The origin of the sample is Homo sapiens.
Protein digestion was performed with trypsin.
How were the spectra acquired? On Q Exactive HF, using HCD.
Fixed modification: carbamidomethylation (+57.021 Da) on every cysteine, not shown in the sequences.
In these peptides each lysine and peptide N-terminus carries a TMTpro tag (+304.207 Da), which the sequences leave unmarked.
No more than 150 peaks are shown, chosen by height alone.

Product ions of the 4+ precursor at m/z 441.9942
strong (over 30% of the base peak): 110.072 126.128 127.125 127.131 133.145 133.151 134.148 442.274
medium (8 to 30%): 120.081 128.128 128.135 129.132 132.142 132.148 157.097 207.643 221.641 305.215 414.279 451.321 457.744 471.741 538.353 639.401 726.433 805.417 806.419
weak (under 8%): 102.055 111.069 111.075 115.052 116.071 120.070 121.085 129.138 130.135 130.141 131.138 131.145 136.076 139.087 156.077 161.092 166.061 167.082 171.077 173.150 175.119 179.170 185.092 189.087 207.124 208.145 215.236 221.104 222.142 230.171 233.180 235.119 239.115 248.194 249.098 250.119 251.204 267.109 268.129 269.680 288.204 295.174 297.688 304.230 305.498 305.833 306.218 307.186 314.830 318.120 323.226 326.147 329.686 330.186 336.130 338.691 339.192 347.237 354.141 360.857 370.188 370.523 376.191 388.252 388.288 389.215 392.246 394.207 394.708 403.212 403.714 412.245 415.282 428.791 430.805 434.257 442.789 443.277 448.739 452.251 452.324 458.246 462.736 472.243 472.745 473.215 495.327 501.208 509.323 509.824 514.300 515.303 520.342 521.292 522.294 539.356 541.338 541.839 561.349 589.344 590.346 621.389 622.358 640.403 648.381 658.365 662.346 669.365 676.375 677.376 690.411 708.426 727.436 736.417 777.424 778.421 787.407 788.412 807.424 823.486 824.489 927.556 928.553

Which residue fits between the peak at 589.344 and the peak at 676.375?
The residue mass of serine (S) is 87.032, which matches the gap of 87.031.

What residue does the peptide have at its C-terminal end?
Lysine [K].

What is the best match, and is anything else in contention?
HFSEHPSTSK [0.99]

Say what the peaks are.
imm. E 102.055
imm. H 110.072
imm. H M+1 111.075
imm. F 120.081
imm. F M+1 121.085
tag reporter 126.128
tag reporter 127.125
tag reporter 127.131
tag reporter 128.128
tag reporter 128.135
tag reporter 129.132
tag reporter 129.138
tag reporter 130.135
tag reporter 130.141
tag reporter 131.138
tag reporter 131.145
tag reporter 132.142
tag reporter 132.148
tag reporter 133.145
tag reporter 133.151
tag reporter 134.148
internal PS-CO 157.097
internal ST-CO 161.092
internal PS-H2O 167.082
internal ST-H2O 171.077
internal PS 185.092
internal ST 189.087
internal HP-CO 207.124
b1 2+ 221.641
b1 2+ M+1 222.142
internal HP 235.119
internal EH-CO 239.115
internal EH-H2O 249.098
internal EH 267.109
y2 2+ 269.680
b2 2+ 295.174
tag ion 305.215
tag ion M+1 306.218
b5 3+ 314.830
b3-H2O 2+ 329.686
b3-H2O 2+ M+1 330.186
internal SEH-H2O 336.130
b3 2+ 338.691
b3 2+ M+1 339.192
internal SEH 354.141
b7 3+ 376.191
b4-H2O 2+ 394.207
b4-H2O 2+ M+1 394.708
b4 2+ 403.212
b4 2+ M+1 403.714
y5 2+ 412.245
a1 414.279
a1 M+1 415.282
y1 451.321
y1 M+1 452.324
b5-H2O 2+ 462.736
b5 2+ 471.741
b5 2+ M+1 472.243
b5 2+ M+2 472.745
internal FSEH 501.208
y2-H2O 520.342
y2 538.353
y2 M+1 539.356
a2 561.349
b2 589.344
b2 M+1 590.346
y3-H2O 621.389
y3 639.401
y3 M+1 640.403
a3 648.381
b3-H2O 658.365
y9 2+ 662.346
b3 676.375
b3 M+1 677.376
y4-H2O 708.426
y4 726.433
y4 M+1 727.436
a4 777.424
a4 M+1 778.421
b4-H2O 787.407
b4-H2O M+1 788.412
b4 805.417
b4 M+1 806.419
b4 M+2 807.424
y5 823.486
y5 M+1 824.489

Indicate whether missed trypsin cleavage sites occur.
No missed cleavages.

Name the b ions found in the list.
b1, b2, b3, b4, b5 and b7.